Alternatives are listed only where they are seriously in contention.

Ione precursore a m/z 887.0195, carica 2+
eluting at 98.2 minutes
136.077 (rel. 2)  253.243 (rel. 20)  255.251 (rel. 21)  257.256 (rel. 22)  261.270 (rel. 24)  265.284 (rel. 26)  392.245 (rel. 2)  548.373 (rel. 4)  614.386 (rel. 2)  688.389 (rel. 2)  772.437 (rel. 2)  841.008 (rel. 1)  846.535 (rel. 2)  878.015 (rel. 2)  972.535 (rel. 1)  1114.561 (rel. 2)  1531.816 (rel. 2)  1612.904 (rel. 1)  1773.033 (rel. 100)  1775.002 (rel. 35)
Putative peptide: (+304.21)-SPAQLGSTIYK(+304.21) [65%]
Neutral mass: 1772.024 Da
Identified fragments:
136.077 (rel. 2)[immonium Y]  253.243 (rel. 20)[?]  255.251 (rel. 21)[?]  257.256 (rel. 22)[?]  261.270 (rel. 24)[?]  265.284 (rel. 26)[?]  392.245 (rel. 2)[b1]  548.373 (rel. 4)[?]  614.386 (rel. 2)[y2]  688.389 (rel. 2)[b4]  772.437 (rel. 2)[?]  841.008 (rel. 1)[?]  846.535 (rel. 2)[?]  878.015 (rel. 2)[p-H2O 2+]  972.535 (rel. 1)[?]  1114.561 (rel. 2)[?]  1531.816 (rel. 2)[?]  1612.904 (rel. 1)[?]  1773.033 (rel. 100)[p]  1775.002 (rel. 35)[?]

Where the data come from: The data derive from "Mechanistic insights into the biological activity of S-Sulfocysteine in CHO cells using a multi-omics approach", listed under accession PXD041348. The sample was obtained from Cricetulus griseus. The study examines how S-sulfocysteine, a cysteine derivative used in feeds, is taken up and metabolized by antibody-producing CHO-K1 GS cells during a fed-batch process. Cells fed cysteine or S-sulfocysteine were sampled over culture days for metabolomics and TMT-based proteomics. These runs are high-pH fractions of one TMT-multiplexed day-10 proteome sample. Sample details: run type: fraction series; strain: CHO-K1 GS; material: cells; extract: tryptic peptides, high pH reversed-phase fraction; fraction: fraction 4. The digesting enzyme was trypsin. Tandem mass spectra were obtained on timsTOF Pro.